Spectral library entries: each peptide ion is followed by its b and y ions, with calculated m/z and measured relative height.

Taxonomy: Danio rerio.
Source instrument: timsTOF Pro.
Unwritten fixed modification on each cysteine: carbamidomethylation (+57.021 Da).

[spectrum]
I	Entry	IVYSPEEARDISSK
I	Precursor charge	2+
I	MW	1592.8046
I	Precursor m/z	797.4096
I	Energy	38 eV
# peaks
1. 213.160[456] b2
2. 234.145[109] y2
3. 321.177[521] y3
4. 376.223[934] b3
5. 434.261[282] y4
6. 463.255[815] b4
7. 549.288[141] y5
8. 560.308[391] b5
9. 689.350[98] b6
10. 705.389[250] y6
11. 776.426[858] y7
12. 889.430[304] b8
13. 905.469[239] y8
14. 1034.511[228] y9
15. 1131.564[988] y10
16. 1160.558[586] b10
17. 1218.596[999] y11
18. 1273.642[239] b11
19. 1360.674[119] b12
20. 1381.659[348] y12

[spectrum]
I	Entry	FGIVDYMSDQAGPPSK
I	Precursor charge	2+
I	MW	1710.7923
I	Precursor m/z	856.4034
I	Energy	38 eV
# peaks
1. 205.097[138] b2
2. 234.145[144] y2
3. 318.181[999] b3
4. 331.198[184] y3
5. 417.250[207] b4
6. 428.250[924] y4
7. 485.272[235] y5
8. 532.277[316] b5
9. 556.309[339] y6
10. 684.367[247] y7
11. 695.340[132] b6
12. 799.394[270] y8
13. 826.380[304] b7
14. 886.427[207] y9
15. 913.412[368] b8
16. 1017.467[63] y10
17. 1180.530[115] y11
18. 1284.557[63] b12
19. 1295.557[115] y12
20. 1394.626[52] y13

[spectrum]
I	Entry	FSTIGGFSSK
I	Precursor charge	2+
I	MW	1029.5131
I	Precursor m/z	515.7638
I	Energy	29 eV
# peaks
1. 234.145[139] y2
2. 235.108[107] b2
3. 321.177[154] y3
4. 449.239[175] b4
5. 468.245[288] y4
6. 506.261[127] b5
7. 525.267[302] y5
8. 563.282[104] b6
9. 582.288[999] y6
10. 695.372[270] y7
11. 796.420[602] y8
12. 883.452[178] y9
13. 884.415[68] b9

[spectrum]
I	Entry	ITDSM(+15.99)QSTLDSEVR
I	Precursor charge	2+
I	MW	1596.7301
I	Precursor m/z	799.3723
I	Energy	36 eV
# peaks
1. 215.139[457] b2
2. 274.187[287] y2
3. 330.166[457] b3
4. 403.230[425] y3
5. 417.198[319] b4
6. 490.262[999] y4
7. 564.233[478] b5
8. 605.289[914] y5
9. 692.292[404] b6
10. 718.373[755] y6
11. 779.324[96] b7
12. 819.421[606] y7
13. 880.372[96] b8
14. 906.453[595] y8
15. 993.456[340] b9
16. 1034.511[106] y9
17. 1181.547[266] y10
18. 1195.515[446] b11
19. 1268.579[213] y11

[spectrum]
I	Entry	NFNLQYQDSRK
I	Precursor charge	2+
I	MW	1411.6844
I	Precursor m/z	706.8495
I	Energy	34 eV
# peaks
1. 262.119[329] b2
2. 303.214[383] y2
3. 376.162[848] b3
4. 390.246[999] y3
5. 489.246[342] b4
6. 505.273[588] y4
7. 617.304[506] b5
8. 633.331[794] y5
9. 780.367[356] b6
10. 796.395[903] y6
11. 908.426[287] b7
12. 924.453[479] y7
13. 1037.537[479] y8
14. 1151.580[329] y9

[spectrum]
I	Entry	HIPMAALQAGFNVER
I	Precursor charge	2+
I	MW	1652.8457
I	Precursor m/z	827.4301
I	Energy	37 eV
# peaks
1. 251.150[999] b2
2. 517.273[703] y4
3. 550.281[781] b5
4. 664.341[828] y5
5. 721.363[140] y6
6. 734.402[624] b7
7. 792.400[656] y7
8. 862.460[812] b8
9. 920.458[546] y8
10. 1033.542[203] y9
11. 1104.580[140] y10
12. 1175.617[140] y11
13. 1306.657[172] y12
14. 1403.710[624] y13
15. 1479.741[843] b14

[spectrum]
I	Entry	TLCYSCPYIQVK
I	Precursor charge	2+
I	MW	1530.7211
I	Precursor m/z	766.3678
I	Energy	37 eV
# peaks
1. 215.139[16] b2
2. 246.181[20] y2
3. 374.240[97] y3
4. 375.170[22] b3
5. 487.324[130] y4
6. 538.233[67] b4
7. 625.265[40] b5
8. 650.387[21] y5
9. 747.440[999] y6
10. 785.296[34] b6
11. 882.348[17] b7
12. 907.471[277] y7
13. 994.503[254] y8
14. 1045.412[21] b8
15. 1157.566[117] y9
16. 1158.496[15] b9
17. 1286.554[10] b10
18. 1317.597[48] y10
19. 1385.623[17] b11